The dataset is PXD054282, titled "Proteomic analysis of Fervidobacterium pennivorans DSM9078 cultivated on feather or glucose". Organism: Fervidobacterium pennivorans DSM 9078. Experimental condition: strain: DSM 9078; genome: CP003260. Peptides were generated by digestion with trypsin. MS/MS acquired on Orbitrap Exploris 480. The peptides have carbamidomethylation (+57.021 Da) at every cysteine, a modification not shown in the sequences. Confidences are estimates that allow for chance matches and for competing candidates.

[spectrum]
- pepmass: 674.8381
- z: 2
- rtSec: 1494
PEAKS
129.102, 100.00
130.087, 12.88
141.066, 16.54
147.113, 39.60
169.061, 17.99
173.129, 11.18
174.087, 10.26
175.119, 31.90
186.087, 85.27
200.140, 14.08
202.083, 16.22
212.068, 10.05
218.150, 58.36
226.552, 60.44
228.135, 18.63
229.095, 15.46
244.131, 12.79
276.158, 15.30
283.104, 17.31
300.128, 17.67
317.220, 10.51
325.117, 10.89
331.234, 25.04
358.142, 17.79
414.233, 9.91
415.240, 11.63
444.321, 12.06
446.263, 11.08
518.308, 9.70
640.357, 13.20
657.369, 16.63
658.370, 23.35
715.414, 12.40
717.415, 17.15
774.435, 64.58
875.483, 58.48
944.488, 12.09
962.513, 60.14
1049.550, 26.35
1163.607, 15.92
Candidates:
1) ANNSSTGGTDIIAK (near certain)
Theoretical neutral mass: 1347.6630 Da
Mass error: -1.0 ppm
Observed mass: 1347.662 Da
Matched peaks: y1 147.11 | y2 218.15 | y3 331.23 | y4 444.32 | y7 717.42 | y8 774.44 | y9 875.48 | y10 962.51 | y11 1049.55 | b2 186.09 | b3 300.13 | y1-H2O 129.10 | y1-NH3 130.09 | y2-H2O 200.14 | b2-NH3 169.06 | b3-NH3 283.10 | int. NS-CO 174.09 | int. NS 202.08 | int. NN 229.10